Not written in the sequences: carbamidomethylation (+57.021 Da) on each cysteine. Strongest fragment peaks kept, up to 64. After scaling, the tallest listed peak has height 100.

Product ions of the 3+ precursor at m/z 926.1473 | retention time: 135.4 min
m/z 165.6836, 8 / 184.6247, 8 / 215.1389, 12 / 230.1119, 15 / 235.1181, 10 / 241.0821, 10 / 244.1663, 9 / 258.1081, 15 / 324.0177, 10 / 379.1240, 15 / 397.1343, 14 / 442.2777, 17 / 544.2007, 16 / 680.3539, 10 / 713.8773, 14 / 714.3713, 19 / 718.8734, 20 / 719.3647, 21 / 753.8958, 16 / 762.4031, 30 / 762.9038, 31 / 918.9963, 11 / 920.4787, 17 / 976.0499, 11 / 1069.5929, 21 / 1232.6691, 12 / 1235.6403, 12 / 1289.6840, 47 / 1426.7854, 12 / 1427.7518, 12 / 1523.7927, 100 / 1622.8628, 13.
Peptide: QESSFFTLTIVPHGYTEVANIPVAR - 0.90
Molecular formula: C127H194N32O38
Monoisotopic mass: 2775.4232 Da
Error: -1.1 ppm
Bonds covered: 9 of 24
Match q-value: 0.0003
From protein: Intermembrane lipid transfer protein VPS13C (VPS13C, Q709C8)
Residues: 2483-2507
Species: Homo sapiens
Precursor neutral mass: 2775.420 Da
Order not shown by the fragments: Q1-E2, S3-L8, T9-I10, T16-I21, P22-R25
Labelled peaks: 215.1389 -> int(TL), 230.1119 -> a2, 235.1181 -> int(PH), 241.0821 -> b2-17, 258.1081 -> b2, 442.2777 -> y4, 713.8773 -> y13^2, 753.8958 -> y14-17^2, 762.4031 -> y14^2, 762.9038 -> y14^2 13C, 918.9963 -> y17^2, 920.4787 -> p-17^3, 1069.5929 -> y10, 1232.6691 -> y11, 1235.6403 -> b11-18, 1289.6840 -> y12, 1523.7927 -> y14, 1622.8628 -> y15

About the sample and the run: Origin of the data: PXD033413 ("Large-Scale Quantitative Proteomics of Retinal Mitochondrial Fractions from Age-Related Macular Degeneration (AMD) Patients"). The sample was prepared from Homo sapiens. Sample conditions: material: retinal pigment epithelium, organelle-enriched fraction; clinical group: early AMD (Minnesota Grading System stage 2). The protease used was trypsin. What were the spectra measured on? Orbitrap Fusion Lumos.